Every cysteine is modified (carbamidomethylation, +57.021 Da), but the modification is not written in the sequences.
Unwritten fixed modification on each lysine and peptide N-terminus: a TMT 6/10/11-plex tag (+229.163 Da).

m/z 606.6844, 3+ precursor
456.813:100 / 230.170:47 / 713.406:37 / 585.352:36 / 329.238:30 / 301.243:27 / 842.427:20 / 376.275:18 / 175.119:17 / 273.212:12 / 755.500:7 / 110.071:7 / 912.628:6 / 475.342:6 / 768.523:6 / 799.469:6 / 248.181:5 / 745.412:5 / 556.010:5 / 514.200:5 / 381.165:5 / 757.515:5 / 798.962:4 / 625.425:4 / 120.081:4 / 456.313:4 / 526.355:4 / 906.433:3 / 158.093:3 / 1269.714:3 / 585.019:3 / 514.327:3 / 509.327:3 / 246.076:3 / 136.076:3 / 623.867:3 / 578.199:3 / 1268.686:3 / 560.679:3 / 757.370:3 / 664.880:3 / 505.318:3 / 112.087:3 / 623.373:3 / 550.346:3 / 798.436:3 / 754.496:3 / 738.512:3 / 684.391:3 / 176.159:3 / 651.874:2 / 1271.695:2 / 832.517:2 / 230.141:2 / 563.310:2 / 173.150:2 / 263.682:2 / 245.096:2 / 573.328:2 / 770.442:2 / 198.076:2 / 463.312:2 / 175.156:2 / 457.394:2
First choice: VPM(+15.99)MSDPKAVLR
ID confidence: 0.90
Mods: oxidation on M3 | Precursor error: +0.3 ppm | Matched intensity: 69% | Organism: Homo sapiens | Measured neutral mass: 1817.031 Da | Residues the ladder does not order: P2-M3, M4-S5, P7-L11
Peak labels: {"y6^2+": 456.813, "tag ion": 230.170, "y11-CH4SO^2+": 713.406, "prec-CH4SO^3+": 585.352, "b1": 329.238, "a1": 301.243, "b6-CH4SO": 842.427, "y1": 175.119, "y6": 912.628, "y11^2+": 745.412, "int. PKAV": 625.425, "int. PKA": 526.355, "b6": 906.433, "y1-NH3": 158.093, "y7^2+": 514.327, "b3-CH4SO": 509.327, "int. PM(+15.99)MSD": 578.199, "y7-H2O^2+": 505.318, "R-NH3 immonium": 112.087, "y9^2+": 623.373, "int. PKAVL": 738.512, "b3": 573.328}

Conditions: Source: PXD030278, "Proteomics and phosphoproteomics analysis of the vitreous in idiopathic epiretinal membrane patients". The sample derives from Homo sapiens. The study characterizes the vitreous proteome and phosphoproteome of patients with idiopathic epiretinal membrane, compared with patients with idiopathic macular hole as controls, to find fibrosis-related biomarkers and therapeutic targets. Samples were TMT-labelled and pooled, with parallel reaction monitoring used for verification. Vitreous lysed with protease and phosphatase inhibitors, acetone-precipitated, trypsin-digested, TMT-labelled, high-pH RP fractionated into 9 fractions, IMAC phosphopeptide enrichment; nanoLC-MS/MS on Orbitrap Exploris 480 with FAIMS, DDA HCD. Sample conditions: material: vitreous humor. The protein sample was treated with trypsin for digestion. Instrument = Orbitrap Exploris 480; fragmentation = HCD.